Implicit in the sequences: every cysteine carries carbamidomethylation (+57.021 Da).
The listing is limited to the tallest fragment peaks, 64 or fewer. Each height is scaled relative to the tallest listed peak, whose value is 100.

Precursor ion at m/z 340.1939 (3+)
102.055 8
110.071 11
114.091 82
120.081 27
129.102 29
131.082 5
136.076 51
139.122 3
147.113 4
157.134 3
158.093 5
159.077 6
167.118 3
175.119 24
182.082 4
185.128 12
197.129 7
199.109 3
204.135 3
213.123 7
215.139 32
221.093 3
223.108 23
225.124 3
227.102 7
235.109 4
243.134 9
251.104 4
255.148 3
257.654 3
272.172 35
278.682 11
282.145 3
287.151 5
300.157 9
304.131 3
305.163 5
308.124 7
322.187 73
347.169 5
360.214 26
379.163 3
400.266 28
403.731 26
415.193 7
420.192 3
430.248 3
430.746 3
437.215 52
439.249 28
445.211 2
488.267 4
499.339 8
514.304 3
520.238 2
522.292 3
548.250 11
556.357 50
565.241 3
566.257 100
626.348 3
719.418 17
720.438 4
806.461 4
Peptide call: [Acetyl]-VASYGVKPR
Reliability: 99%
Chemical formula: C46H75N13O13 | Bonds covered: 8 of 8 | Protein's organism: Homo sapiens | Measured neutral mass: 1017.560 Da
Assigned peaks:
y(1): 175.119
y(2): 272.172
y(3): 400.266
y(4): 499.339
y(5): 556.357
y(5)(2+): 278.682
y(6): 719.418
y(6)(2+): 360.214
y(7): 806.461
y(7)(2+): 403.731
y(8)(2+): 439.249
b(2): 213.123
b(3): 300.157
b(5): 520.238
y(1)-17: 158.093
y(2)-17: 255.148
y(8)-18(2+): 430.248
b(3)-18: 282.145
b(4)-18: 445.211
a(1): 114.091
a(2): 185.128
internal AS-28: 131.082
internal AS: 159.077
internal YG: 221.093
internal SY-28: 223.108
internal SY: 251.104
internal SYG: 308.124
internal ASYG: 379.163
imm Y: 136.076

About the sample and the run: Sample source (organism): Homo sapiens. The peptides come from proteins digested with trypsin. Precursors were fragmented using HCD.